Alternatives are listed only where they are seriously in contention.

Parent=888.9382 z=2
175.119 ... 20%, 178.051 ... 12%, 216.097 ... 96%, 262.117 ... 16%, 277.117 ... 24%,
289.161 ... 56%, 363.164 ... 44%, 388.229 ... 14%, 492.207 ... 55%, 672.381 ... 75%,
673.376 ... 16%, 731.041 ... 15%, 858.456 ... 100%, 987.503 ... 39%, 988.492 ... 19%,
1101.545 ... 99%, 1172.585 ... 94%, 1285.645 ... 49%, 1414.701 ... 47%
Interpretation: TNFELANEWGNLVNR (prob. 99%)
Modifications: none | Elemental formula: C78H117N23O25 | Precursor error: +1.5 ppm | Bond coverage: 11 of 14 | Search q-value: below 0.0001 | Organism: Amycolatopsis mediterranei
Annotated peaks: 175.119 [y1+], 216.097 [b2+], 262.117 [int. NF], 277.117 [int. FE], 289.161 [y2+], 363.164 [b3+], 388.229 [y3+], 492.207 [b4+], 672.381 [y6+], 858.456 [y7+], 987.503 [y8+], 1101.545 [y9+], 1172.585 [y10+], 1285.645 [y11+], 1414.701 [y12+]

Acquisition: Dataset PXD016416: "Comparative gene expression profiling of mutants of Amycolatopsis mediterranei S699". The sample analysed here came from Amycolatopsis mediterranei S699. Experimental condition: material: cells. Proteins were subjected to digestion with trypsin. The instrument was Q Exactive.